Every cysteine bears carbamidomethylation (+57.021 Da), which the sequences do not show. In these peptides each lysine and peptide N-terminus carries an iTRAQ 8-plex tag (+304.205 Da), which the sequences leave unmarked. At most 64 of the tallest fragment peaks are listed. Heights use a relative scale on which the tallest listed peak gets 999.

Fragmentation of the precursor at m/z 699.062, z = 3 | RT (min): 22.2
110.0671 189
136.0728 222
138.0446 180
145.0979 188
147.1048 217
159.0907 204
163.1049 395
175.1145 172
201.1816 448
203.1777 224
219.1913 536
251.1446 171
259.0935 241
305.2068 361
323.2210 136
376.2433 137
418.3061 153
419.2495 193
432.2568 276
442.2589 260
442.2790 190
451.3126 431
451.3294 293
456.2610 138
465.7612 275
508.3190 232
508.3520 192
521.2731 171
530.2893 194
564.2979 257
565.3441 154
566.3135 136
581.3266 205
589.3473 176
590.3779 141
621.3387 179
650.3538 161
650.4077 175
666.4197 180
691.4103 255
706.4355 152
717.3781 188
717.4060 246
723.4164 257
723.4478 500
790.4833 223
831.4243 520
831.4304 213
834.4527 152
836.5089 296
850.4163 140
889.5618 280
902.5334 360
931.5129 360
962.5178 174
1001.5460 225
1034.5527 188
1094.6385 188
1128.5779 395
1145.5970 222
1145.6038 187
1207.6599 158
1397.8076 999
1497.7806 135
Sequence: HFQNVAGSLLGTNK as its M+1 isotope, probability 65%
Peak annotations: 442.2790 -> b1, 451.3126 -> y1, 465.7612 -> b5++, 521.2731 -> b7-NH3++, 564.2979 -> b8-H2O++, 589.3473 -> b2, 621.3387 -> b9-NH3++, 666.4197 -> y3, 717.4060 -> b3, 723.4164 -> y4, 831.4304 -> b4, 836.5089 -> y5, 1001.5460 -> b6, 1128.5779 -> b8-NH3, 1145.6038 -> b8

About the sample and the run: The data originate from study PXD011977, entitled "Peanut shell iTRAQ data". The biological material was derived from Arachis hypogaea. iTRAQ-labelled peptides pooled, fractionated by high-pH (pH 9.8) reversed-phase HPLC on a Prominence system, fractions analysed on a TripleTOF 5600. Sample conditions: run type: fraction series; material: shell; extract: high-pH reversed-phase peptide fraction; itraq channels: mixed treatment conditions. Proteins were proteolysed with trypsin. Instrument: TripleTOF 5600.